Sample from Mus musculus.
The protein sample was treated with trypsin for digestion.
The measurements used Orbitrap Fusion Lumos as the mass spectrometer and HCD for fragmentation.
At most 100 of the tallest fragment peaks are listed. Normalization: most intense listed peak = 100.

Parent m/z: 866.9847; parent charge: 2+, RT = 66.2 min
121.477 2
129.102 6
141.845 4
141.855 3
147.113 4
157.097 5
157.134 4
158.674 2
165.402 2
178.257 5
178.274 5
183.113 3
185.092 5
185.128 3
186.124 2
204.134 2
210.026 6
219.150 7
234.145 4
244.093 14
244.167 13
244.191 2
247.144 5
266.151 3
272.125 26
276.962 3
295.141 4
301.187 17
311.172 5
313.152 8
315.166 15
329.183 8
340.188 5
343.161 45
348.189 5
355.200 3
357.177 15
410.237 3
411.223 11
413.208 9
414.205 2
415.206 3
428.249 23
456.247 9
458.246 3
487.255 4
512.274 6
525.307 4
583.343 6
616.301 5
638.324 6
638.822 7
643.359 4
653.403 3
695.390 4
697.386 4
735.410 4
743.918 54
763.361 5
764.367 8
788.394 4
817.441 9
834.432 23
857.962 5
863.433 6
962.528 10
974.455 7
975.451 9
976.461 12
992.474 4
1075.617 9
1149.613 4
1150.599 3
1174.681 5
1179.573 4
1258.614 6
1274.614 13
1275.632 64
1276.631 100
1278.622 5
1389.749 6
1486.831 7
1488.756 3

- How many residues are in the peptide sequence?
  Residue count: 15.

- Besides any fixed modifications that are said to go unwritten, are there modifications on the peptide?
  The answer is no.

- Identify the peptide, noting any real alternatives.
  1. VFPSQVLKPFLENSK (confident)

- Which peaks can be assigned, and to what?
  129.102 (y1-H2O), 147.113 (y1), 219.150 (a2), 234.145 (y2), 247.144 (b2), 295.141 (internal PSQ-H2O), 313.152 (internal PSQ), 315.166 (internal SQV), 348.189 (y3), 357.177 (internal LEN), 428.249 (internal SQVL), 643.359 (y11-NH3 2+), 695.390 (y12 2+), 735.410 (y13-NH3 2+), 743.918 (y13 2+), 817.441 (y14 2+), 834.432 (y7), 962.528 (y8), 1075.617 (y9), 1174.681 (y10), 1486.831 (y13)
Another precursor seems to contribute: VGDAIPSVEVFEGEPGK [z=2] - 157.097 (b2), 204.134 (y2), 272.125 (b3), 301.187 (y3), 343.161 (b4), 456.247 (b5), 487.255 (y5), 763.361 (y7)